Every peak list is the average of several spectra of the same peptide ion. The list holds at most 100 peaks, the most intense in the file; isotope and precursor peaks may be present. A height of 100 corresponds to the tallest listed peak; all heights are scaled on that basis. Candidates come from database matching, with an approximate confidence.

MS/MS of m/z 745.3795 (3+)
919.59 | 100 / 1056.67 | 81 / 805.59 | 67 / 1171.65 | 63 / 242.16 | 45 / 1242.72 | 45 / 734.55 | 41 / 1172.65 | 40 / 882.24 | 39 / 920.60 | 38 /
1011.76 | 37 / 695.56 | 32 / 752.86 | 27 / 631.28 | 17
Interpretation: VLIQFEDFANHN[Deamidated]AFDLLAR - low, 50%; else VLIQFEDFAN[Deamidated]HNAFDLLAR - low, 45%
Labelled peaks, taking the likeliest candidate:
631.28	y16-H2O+++
695.56	y12++
734.55	y6+
752.86	y13++
805.59	y7+
882.24	b15++
920.60	y8+
1011.76	y17++
1171.65	y10+
1172.65	y10+ M+1
1242.72	y11+

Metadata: The biological material was derived from Zea mays. Fragmentation: HCD. Expect fragment mass errors of up to 0.5 m/z.